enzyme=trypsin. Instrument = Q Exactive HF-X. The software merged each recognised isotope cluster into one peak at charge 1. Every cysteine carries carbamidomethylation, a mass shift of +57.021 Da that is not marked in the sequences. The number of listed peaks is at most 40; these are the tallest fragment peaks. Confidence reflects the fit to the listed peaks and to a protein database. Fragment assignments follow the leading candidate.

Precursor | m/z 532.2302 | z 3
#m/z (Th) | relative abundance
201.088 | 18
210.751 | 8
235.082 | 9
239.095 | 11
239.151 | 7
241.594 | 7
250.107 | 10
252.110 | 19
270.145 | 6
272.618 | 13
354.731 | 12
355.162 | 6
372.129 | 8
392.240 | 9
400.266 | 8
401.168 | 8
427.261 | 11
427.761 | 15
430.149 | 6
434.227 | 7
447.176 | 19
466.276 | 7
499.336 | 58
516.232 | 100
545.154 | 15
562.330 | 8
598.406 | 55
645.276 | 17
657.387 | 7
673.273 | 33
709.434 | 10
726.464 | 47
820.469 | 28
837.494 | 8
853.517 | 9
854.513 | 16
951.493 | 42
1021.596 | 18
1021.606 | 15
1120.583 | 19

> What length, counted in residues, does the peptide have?
Residues: 13.

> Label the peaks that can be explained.
y3 = 400.27, y4 = 499.34, y5 = 598.41, y6 = 726.46, b2 = 252.11, y6-NH3 = 709.43, y7-H2O = 837.49, b2-NH3 = 235.08, b5-H3PO4 = 545.15, PEQ internal = 355.16

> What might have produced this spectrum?
NHGS[+79.9663]S[+79.9663]PEQVVRPK
P(correct): 0.99

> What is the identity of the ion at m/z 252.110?
mz=252.110; ion=b2; description=the first 2 residues (NH), charge 1+

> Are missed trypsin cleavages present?
None were missed.

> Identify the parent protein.
E3 ubiquitin-protein ligase Praja-2 (PJA2, O43164), residues 305 to 317.